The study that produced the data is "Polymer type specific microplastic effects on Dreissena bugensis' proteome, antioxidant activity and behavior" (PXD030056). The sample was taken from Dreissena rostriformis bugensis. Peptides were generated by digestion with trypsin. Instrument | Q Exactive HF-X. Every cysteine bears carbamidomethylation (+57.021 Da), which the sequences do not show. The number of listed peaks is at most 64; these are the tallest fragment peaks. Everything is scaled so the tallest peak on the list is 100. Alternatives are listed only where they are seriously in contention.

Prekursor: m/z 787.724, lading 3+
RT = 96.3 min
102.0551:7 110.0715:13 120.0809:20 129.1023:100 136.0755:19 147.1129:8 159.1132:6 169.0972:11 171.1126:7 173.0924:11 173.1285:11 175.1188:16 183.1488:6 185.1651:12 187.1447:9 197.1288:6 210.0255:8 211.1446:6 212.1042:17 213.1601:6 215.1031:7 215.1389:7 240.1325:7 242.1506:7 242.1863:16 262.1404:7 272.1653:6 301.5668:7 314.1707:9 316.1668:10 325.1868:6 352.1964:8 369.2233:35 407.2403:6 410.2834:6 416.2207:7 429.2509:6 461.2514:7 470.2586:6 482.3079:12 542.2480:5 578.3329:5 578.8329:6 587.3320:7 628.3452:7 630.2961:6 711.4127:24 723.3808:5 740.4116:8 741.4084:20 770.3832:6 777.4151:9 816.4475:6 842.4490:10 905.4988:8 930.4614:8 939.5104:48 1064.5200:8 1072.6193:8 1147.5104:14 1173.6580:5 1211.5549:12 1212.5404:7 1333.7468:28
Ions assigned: 175.1188 = y1 | 369.2233 = y3 | 482.3079 = y4 | 711.4127 = y6 | 842.4490 = y7 | 939.5104 = y8 | 470.2586 = y8(2+) | 171.1126 = b2 | 1211.5549 = b11 | 352.1964 = y3-NH3 | 461.2514 = y8-H2O(2+) | 212.1042 = int(GGP) | 110.0715 = immonium H
Best candidate: IGLTWHCQTGGPNPMTQLPPR (prob. 90%)
Elemental formula: C103H161N31O29S2
Bond coverage: 8 of 20
From protein: ATP synthase F(0) complex subunit e, mitochondrial (DPMN_098180, A0A9D4LCJ4)
Neutral mass: 2360.150 Da